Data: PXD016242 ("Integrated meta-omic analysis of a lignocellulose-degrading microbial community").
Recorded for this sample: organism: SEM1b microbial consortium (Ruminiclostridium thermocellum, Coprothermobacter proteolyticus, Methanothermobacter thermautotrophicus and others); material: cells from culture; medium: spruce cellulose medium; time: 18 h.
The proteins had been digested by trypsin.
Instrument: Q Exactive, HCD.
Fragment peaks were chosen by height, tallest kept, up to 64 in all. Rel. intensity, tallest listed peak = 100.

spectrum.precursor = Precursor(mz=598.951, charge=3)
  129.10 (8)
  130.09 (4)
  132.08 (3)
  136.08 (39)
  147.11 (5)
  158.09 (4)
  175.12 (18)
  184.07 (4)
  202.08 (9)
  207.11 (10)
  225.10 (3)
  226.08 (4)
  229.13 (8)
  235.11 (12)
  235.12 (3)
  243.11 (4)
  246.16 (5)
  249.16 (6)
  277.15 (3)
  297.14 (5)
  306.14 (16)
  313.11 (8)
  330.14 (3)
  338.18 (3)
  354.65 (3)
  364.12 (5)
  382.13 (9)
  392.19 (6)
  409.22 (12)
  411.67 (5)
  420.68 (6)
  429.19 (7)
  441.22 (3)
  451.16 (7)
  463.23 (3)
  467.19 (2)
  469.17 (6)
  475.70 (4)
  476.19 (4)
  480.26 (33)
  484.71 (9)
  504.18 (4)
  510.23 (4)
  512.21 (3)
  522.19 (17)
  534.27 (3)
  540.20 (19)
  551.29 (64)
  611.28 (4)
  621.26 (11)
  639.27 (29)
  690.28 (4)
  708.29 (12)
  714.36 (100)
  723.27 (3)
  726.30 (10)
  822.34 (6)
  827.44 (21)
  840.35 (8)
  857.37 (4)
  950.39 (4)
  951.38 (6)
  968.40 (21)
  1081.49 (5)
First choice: EDHSAVSNQLYAAYAR
Reliability: 99%
Calculated mass: 1793.8333 Da
Share of listed intensity explained: 90%
Bonds covered: 13 of 15
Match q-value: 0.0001
Source protein: V-type ATP synthase beta chain (atpB, B5Y8B6)
Protein positions: 362-377
Species: Coprothermobacter proteolyticus
Stretches of unproven order: E1-H3
Assignments: 136.08: Y immonium; 158.09: y1-NH3; 175.12: y1; 184.07: internal-SN-H2O; 202.08: internal-SN; 207.11: internal-YA-CO; 225.10: internal-HS; 226.08: b4-H2O++; 229.13: y2-NH3; 235.11: internal-YA; 243.11: internal-NQ; 246.16: y2; 249.16: internal-LY-CO; 277.15: internal-LY; 306.14: internal-YAA; 330.14: internal-SNQ; 354.65: b7-H2O++; 364.12: b3-H2O; 382.13: b3; 392.19: y3-NH3; 409.22: y3; 411.67: b8-H2O++; 420.68: b8++; 451.16: b4-H2O; 463.23: y4-NH3; 469.17: b4; 475.70: b9-H2O++; 476.19: b9-NH3++; 480.26: y4; 484.71: b9++; 512.21: a5; 522.19: b5-H2O; 534.27: y5-NH3; 540.20: b5; 551.29: y5; 611.28: a6; 621.26: b6-H2O; 639.27: b6; 708.29: b7-H2O; 714.36: y6; 726.30: b7; 822.34: b8-H2O; 827.44: y7; 840.35: b8; 950.39: b9-H2O; 951.38: b9-NH3; 968.40: b9; 1081.49: b10